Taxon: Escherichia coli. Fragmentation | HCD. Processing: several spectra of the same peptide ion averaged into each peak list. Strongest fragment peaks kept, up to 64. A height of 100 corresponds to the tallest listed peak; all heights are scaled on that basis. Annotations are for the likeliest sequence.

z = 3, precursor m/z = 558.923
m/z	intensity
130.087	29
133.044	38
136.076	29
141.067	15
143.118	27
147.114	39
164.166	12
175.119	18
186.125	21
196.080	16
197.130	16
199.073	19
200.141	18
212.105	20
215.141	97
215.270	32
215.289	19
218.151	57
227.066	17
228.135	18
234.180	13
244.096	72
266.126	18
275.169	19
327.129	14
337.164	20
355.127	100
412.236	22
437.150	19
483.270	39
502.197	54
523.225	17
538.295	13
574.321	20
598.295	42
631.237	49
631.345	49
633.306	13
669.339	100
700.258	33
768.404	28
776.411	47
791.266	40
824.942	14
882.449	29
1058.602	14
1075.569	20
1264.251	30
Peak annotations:
mz,ion
147.114,y1 +K
275.169,y2 +Q
412.236,y3 +H
483.270,y4 +A
598.295,y5 +D
669.339,y6 +A
768.404,y7 +V
882.449,y8 +N
244.096,b2 +DQ
130.087,y1-17
227.066,b2-17
502.197,b4-18
337.164,int. AHQ
437.150,int. FEC[Carbamidomethyl]
133.044,imm C(cam)
Likeliest peptide: DQFEC[Carbamidomethyl]INVADAHQK (99%)
Calculated mass: 1673.7468 Da | Matched intensity: 38% | Cleavages seen: 9 of 13 | Protein: Thiosulfate sulfurtransferase GlpE (glpE, P0A6V5) | Organism: Escherichia coli | Order not fixed by the main ion series: D1-Q2, F3-I6